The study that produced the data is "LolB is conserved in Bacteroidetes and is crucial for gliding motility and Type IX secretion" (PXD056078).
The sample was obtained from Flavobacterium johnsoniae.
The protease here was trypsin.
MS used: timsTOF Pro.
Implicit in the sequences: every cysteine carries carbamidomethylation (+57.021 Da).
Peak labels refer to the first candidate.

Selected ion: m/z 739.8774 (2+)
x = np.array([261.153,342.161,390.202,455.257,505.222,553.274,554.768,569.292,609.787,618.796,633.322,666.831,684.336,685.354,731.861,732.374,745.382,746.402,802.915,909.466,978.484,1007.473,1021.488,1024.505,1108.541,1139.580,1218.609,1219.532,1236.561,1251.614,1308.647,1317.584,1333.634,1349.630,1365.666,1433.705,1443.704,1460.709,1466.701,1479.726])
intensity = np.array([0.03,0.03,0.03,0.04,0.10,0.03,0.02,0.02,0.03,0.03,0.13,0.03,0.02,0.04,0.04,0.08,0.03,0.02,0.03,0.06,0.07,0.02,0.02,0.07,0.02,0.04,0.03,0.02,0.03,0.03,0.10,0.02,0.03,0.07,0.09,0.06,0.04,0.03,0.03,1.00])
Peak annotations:
633.322  y5
505.222  y4
1308.647  y11
1365.666  y12
1024.505  y8
909.466  y7
455.257  b5
390.202  y3
1251.614  y10
666.831  b12(2+)
261.153  y2
1218.609  b11
746.402  y6
569.292  y9(2+)
1007.473  y8-NH3
Shortlist:
1. IGGNIDYIKDENK, high, 99%
Chemical formula: C64H103N17O23; Theoretical neutral mass: 1477.7413 Da; From protein: TonB-dependent receptor, plug (Fjoh_3092, A5FFB9); Location: 328-340; Measured neutral mass: 1477.740 Da; Order taken from the database: none